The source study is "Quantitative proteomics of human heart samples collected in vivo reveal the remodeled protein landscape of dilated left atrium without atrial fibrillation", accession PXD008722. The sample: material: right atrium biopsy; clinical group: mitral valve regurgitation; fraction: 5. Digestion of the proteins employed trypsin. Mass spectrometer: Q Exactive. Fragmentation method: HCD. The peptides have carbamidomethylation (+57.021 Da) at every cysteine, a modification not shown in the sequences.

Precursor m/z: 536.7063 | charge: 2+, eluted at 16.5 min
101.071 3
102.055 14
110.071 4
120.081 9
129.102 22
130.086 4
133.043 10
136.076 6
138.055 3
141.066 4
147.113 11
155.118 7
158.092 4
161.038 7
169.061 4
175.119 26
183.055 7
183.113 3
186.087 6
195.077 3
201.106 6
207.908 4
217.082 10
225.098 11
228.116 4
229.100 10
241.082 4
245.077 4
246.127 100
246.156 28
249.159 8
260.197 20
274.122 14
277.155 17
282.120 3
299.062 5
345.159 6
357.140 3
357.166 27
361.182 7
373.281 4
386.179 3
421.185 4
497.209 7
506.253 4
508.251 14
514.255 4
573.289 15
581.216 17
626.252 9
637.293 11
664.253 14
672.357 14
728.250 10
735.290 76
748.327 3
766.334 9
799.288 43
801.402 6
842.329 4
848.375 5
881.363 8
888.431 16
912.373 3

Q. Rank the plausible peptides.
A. CIAM(+15.99)CMDR
Confidence: secure, 99%

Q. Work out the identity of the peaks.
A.
- 133.043: a1+
- 158.092: y1-NH3+
- 175.119: y1+
- 246.127: a2+
- 274.122: b2+
- 345.159: b3+
- 421.185: y3+
- 581.216: y4+
- 664.253: y5-CH4SO+
- 728.250: y5+
- 735.290: y6-CH4SO+
- 799.288: y6+
- 848.375: y7-CH4SO+
- 912.373: y7+

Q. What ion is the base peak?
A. The signal at m/z 246.127 corresponds to a2+, namely the first 2 residues (CI), charge 1+, minus CO.

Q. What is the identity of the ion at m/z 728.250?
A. The ion y5+ accounts for m/z 728.250: the last 5 residues (MCMDR), charge 1+.

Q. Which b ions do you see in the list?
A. b2 and b3.